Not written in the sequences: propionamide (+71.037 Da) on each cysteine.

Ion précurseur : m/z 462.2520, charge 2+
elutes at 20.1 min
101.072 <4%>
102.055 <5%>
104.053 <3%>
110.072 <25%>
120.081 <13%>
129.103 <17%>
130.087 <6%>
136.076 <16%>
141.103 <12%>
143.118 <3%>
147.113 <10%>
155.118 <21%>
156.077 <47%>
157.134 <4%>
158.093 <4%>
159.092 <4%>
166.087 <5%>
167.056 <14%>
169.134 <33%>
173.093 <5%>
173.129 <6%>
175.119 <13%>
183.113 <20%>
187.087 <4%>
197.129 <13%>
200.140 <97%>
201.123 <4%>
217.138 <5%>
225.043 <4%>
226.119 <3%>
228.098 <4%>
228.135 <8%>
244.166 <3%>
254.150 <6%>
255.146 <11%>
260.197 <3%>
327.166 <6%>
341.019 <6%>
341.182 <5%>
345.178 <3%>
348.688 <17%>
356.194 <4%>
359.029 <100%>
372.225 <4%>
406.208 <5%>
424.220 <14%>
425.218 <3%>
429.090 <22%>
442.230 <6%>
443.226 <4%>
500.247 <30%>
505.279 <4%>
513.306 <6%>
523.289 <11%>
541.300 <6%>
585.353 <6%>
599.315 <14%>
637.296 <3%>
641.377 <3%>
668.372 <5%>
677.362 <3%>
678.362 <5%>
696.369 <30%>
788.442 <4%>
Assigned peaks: 110.072 is imm(H) | 156.077 is y(1) | 200.140 is a(2) | 228.135 is b(2) | 254.150 is internal PVG | 255.146 is y(2) | 341.182 is internal PVGS | 345.178 is internal VGST | 348.688 is y(7)²⁺ | 356.194 is y(3) | 425.218 is y(4)-H2O | 442.230 is internal PVGST | 443.226 is y(4) | 500.247 is y(5) | 541.300 is internal PVGSTV | 599.315 is y(6) | 678.362 is y(7)-H2O | 696.369 is y(7)
Proposed peptides:
#1 NIPVGSTVH: 99%
Molecular formula: C40H66N12O13
Theoretical neutral mass: 922.4872 Da
Share of listed intensity explained: 41%
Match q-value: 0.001
Termini: one end was not made by the enzyme
Residues whose order the peaks leave open: N1-I2

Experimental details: Enzyme used for proteolysis: trypsin. Measured on Q Exactive.